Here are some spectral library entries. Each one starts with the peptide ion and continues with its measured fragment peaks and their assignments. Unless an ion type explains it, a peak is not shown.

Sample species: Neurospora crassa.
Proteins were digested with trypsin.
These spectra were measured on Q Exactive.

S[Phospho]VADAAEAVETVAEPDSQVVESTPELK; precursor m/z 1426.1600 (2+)
129.103=10 y1-H2O, 169.097=13 b2-H3PO4, 199.108=7 int(TP), 201.088=17 int(AE), 213.088=7 int(PD)
227.103=23 int(EP), 240.135=16 b3-H3PO4, 258.109=17 int(ADA), 260.197=30 y2, 272.124=21 int(AAE)
300.156=8 int(EAV), 329.146=9 int(ADAA), 340.187=14 int(PEL), 343.161=11 int(AAEA), 355.161=38 b4-H3PO4
387.152=11 int(DAAE), 426.199=67 b5-H3PO4, 453.139=9 b4, 486.293=83 y4, 497.236=72 b6-H3PO4
524.176=7 b5, 527.249=17 int(PDSQV), 587.340=20 y5, 626.279=71 b7-H3PO4, 674.373=24 y6
697.316=100 b8-H3PO4, 796.386=53 b9-H3PO4, 803.417=26 y7, 902.486=22 y8, 925.428=15 b10-H3PO4
1001.556=8 y9, 1216.648=11 y11, 1428.724=44 y13, 1557.758=8 y14, 1628.793=17 y15
Match confidence: high, 99%

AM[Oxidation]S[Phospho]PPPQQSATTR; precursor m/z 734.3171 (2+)
155.082=17 b2-CH4SO, 175.120=12 y1, 219.080=17 b2, 288.101=13 b3-H3PO4, 377.217=7 y3
386.079=6 b3, 444.732=18 y8++, 448.255=7 y4, 493.257=72 y9++, 535.284=14 y5
541.784=44 y10++, 576.295=11 y11-H3PO4++, 663.345=12 y6, 791.408=6 y7, 888.455=100 y8
985.508=49 y9, 1082.564=24 y10, 1151.585=9 y11-H3PO4
Match confidence: high, 99%